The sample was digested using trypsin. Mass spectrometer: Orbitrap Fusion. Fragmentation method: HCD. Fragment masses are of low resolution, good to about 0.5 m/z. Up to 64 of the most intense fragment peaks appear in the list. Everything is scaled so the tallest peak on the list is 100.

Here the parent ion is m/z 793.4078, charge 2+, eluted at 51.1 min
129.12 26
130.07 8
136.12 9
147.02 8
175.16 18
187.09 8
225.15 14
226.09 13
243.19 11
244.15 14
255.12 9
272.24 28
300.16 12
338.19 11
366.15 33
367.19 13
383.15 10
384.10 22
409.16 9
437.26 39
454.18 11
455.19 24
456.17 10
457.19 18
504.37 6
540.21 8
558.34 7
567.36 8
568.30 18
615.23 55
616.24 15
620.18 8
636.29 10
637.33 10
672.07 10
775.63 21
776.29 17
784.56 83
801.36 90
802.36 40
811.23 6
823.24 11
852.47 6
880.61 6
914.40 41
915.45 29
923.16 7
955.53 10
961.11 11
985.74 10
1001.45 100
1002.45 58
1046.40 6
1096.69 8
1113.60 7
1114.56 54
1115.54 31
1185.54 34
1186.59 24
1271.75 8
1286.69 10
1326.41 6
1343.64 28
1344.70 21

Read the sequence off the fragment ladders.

The 2+ precursor at m/z 793.4078 corresponds to a neutral mass of 1584.801 Da.

The y ions, taken from the C-terminus, build up from water plus a proton (19.018):
y1 175.16: +156.14 = R
y2 272.24: +97.08 = P
y4 457.19: +184.95 = possibly A + N, or G + K/Q
y5 558.34: +101.15 = T
y6 615.23: +56.89 = G
y7 801.36: +186.13 = W
y8 914.40: +113.04 = L/I
y9 1001.45: +87.05 = S
y10 1114.56: +113.11 = L/I
y11 1185.54: +70.98 = A
y12 1286.69: +101.15 = T
y13 1343.64: +56.95 = G
Step from the last y ion to MH+: 242.17 = possibly E + L/I, or K/Q + N

Starting from a proton (1.007), the b series reads from the N-terminus:
b2 243.19: +242.18 = possibly E + L/I, or K/Q + N
b3 300.16: +56.97 = G

That gives (242.18 Da)GTALSLWGT(184.95 Da)PR; these steps do not settle the rest. Each L may be isoleucine.

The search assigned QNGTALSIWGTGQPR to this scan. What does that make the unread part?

QN accounts for the 242.18 gap (calc. 242.102).
GQ accounts for the 184.95 gap (calc. 185.080).
Calculated mass 1584.801 Da; observed 1584.801 Da.

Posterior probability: 0.99
Fragment matches: 175.16: y1; 272.24: y2; 457.19: y4; 558.34: y5; 615.23: y6; 801.36: y7; 914.40: y8; 1001.45: y9; 1114.56: y10; 1185.54: y11; 1286.69: y12; 1343.64: y13; 243.19: b2; 300.16: b3; 255.12: y2-NH3; 540.21: y5-H2O; 1096.69: y10-H2O; 225.15: b2-H2O; 384.10: b4-NH3; 454.18: b5-H2O; 455.19: b5-NH3; 567.36: b6-H2O; 568.30: b6-NH3; 383.15: b4-H2O or y3-NH3; 784.56: precursor-H2O^2; 616.24: y6 M+1; 802.36: y7 M+1; 915.45: y8 M+1; 1002.45: y9 M+1; 1115.54: y10 M+1; 1344.70: y13 M+1